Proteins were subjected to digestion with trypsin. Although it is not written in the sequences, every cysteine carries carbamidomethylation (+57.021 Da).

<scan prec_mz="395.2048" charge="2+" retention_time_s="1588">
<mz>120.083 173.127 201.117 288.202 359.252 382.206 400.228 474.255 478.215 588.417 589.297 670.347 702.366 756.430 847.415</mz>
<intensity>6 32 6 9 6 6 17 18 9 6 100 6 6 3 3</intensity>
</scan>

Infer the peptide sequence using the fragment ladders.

Converting the precursor at m/z 395.2048 (2+) to neutral mass gives 788.395 Da.

The y ions, taken from the C-terminus, build up from water plus a proton (19.018):
y2 288.202: +269.184 = possibly L/I + R
y3 359.252: +71.050 = A
y5 589.297: +230.045 = a mass that would fit D + D
y6 702.366: +113.069 = L/I
MH+ - last y ion: 87.04 = S

What the steps support is SL[230.045 Da]A[269.184 Da]; they leave the rest open. L = Leu or Ile.

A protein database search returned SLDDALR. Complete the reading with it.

DD weighs 230.054, for the gap of 230.045.
LR weighs 269.185, for the gap of 269.184.
Calculated mass 788.403 Da; observed 788.395 Da.

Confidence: 95%
Assignments: y2+ +LR 288.202; y3+ +A 359.252; y4+ +D 474.255; y5+ +D 589.297; y6+ +L 702.366; b2+ +SL 201.117; a2+ 173.127